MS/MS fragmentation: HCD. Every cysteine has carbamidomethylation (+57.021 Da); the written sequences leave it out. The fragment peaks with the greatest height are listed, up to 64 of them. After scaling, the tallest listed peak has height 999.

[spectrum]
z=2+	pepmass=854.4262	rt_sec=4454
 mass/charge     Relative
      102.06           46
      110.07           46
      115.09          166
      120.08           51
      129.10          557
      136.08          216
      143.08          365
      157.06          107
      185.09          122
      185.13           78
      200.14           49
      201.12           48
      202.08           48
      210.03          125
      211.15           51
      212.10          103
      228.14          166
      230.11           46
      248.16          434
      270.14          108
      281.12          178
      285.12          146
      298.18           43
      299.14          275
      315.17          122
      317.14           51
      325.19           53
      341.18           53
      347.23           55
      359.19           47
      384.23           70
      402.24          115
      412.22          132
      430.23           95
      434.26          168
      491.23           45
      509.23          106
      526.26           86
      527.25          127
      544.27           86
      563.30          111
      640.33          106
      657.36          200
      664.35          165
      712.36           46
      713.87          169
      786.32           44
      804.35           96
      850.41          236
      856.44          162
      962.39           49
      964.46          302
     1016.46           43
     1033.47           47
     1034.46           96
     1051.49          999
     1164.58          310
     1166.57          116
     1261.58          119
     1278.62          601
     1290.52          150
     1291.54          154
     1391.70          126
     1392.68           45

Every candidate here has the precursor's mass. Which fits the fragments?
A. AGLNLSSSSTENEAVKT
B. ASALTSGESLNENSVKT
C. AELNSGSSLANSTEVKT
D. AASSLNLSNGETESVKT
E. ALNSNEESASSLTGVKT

D, namely AASSLNLSNGETESVKT. Count the b and y ions that match: 2 for A, 4 for B, 3 for C, 18 for D and 3 for E.

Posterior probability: 0.99
Matched peaks: y1-H2O (102.06), a2 (115.09), b2 (143.08), internal-LN-CO (200.14), internal-SL (201.12), internal-SN (202.08), b3-H2O (212.10), internal-LN (228.14), b3 (230.11), y2 (248.16), b4-H2O (299.14), internal-SLN (315.17), b4 (317.14), y3 (347.23), a5 (402.24), b5-H2O (412.22), b5 (430.23), y4 (434.26), y10(2+) (526.26), b6-NH3 (527.25), b6 (544.27), y5 (563.30), b7-NH3 (640.33), b7 (657.36), y6 (664.35), y8 (850.41), y9 (964.46), y10-H2O (1033.47), y10-NH3 (1034.46), y10 (1051.49), y11 (1164.58), y12-NH3 (1261.58), y12 (1278.62), y13 (1391.70)